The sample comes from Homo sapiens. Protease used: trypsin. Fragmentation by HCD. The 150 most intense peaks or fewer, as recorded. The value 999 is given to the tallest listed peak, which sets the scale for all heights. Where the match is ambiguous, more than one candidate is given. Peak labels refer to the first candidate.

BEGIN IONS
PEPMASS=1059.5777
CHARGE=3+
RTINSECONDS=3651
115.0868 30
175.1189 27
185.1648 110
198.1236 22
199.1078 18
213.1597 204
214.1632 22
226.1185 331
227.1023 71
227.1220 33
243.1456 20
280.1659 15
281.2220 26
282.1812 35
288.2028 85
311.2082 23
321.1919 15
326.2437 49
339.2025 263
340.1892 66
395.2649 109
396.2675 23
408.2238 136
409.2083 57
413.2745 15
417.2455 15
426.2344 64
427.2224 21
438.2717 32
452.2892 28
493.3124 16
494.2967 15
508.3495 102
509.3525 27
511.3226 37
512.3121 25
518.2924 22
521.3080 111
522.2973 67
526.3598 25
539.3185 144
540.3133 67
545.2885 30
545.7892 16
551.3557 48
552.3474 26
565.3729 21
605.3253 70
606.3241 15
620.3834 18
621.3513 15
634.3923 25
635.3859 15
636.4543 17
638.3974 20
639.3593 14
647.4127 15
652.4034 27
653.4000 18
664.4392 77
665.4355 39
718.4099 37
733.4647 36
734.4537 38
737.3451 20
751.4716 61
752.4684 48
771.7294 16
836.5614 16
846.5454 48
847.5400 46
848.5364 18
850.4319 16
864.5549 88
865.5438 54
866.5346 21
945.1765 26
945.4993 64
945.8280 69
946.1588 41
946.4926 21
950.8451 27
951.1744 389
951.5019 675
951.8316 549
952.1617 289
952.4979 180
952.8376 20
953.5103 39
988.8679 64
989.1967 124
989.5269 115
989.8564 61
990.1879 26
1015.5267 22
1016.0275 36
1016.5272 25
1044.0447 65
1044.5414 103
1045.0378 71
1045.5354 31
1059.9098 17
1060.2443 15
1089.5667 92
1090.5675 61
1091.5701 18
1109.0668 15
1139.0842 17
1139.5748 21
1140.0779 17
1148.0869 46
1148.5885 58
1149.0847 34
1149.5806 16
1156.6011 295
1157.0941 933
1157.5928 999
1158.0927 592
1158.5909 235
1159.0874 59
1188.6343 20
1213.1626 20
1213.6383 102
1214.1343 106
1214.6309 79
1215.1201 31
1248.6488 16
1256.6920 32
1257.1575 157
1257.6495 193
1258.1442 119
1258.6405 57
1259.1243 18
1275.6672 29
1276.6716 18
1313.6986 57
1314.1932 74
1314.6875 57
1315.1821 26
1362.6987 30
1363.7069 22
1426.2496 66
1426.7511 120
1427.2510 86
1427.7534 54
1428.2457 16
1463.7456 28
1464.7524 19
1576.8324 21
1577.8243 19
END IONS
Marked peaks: 175.1189 -> y1 +R, 288.2028 -> y2 +L, 417.2455 -> y3 +E, 518.2924 -> y4 +T, 605.3253 -> y5 +S, 718.4099 -> y6 +L, 1089.5667 -> y9 +HSF, 545.2885 -> y9^2, 1188.6343 -> y10 +V, 1275.6672 -> y11 +S, 1362.6987 -> y12 +S, 1463.7456 -> y13 +T, 1576.8324 -> y14 +L, 1015.5267 -> y18^2, 1044.0447 -> y19^2 +G, 1157.0941 -> y21^2 +PQ(deam), 1213.6383 -> y22^2 +L, 1257.1575 -> y23^2 +S, 1313.6986 -> y24^2 +L, 1426.2496 -> y26^2 +PQ, 213.1597 -> b2 +VL, 326.2437 -> b3 +L, 551.3557 -> b5 +PQ, 664.4392 -> b6 +L, 751.4716 -> b7 +S, 864.5549 -> b8 +L, 1148.0869 -> y21-H2O^2, 647.4127 -> b6-NH3, 733.4647 -> b7-H2O, 846.5454 -> b8-H2O, 185.1648 -> a2, 836.5614 -> a8, 198.1236 -> internal PQ-CO, 199.1078 -> internal PQ(deam)-CO, 226.1185 -> internal PQ, 227.1023 -> internal PQ(deam), 339.2025 -> internal LPQ, 340.1892 -> internal LPQ(deam), 426.2344 -> internal PQLS, 452.2892 -> internal LLPQ, 539.3185 -> internal PQLSL, 214.1632 -> b2 M+1, 227.1220 -> internal PQ M+1, 545.7892 -> y9^2 M+1, 606.3241 -> y5 M+1, 752.4684 -> b7 M+1, 1016.0275 -> y18^2 M+1, 1016.5272 -> y18^2 M+2, 1044.5414 -> y19^2 M+1, 1045.0378 -> y19^2 M+2, 1045.5354 -> y19^2 M+3, 1090.5675 -> y9 M+1, 1091.5701 -> y9 M+2, 1148.5885 -> y21-H2O^2 M+1, 1149.0847 -> y21-H2O^2 M+2, 1149.5806 -> y21-H2O^2 M+3, 1157.5928 -> y21^2 M+1, 1158.0927 -> y21^2 M+2, 1158.5909 -> y21^2 M+3, 1214.1343 -> y22^2 M+1, 1214.6309 -> y22^2 M+2, 1257.6495 -> y23^2 M+1, 1258.1442 -> y23^2 M+2, 1258.6405 -> y23^2 M+3, 1276.6716 -> y11 M+1, 1314.1932 -> y24^2 M+1, 1314.6875 -> y24^2 M+2, 1315.1821 -> y24^2 M+3, 1363.7069 -> y12 M+1, 1426.7511 -> y26^2 M+1, 1427.2510 -> y26^2 M+2, 1427.7534 -> y26^2 M+3, 1464.7524 -> y13 M+1, 1577.8243 -> y14 M+1
Putative peptide: VLLPQLSLPQ(deam)GPEQVLTSSVHSFLSTELR
Certainty: 0.60
Next best: VLLPQLSLPQGPEQ(deam)VLTSSVHSFLSTELR (0.35)
Species: Homo sapiens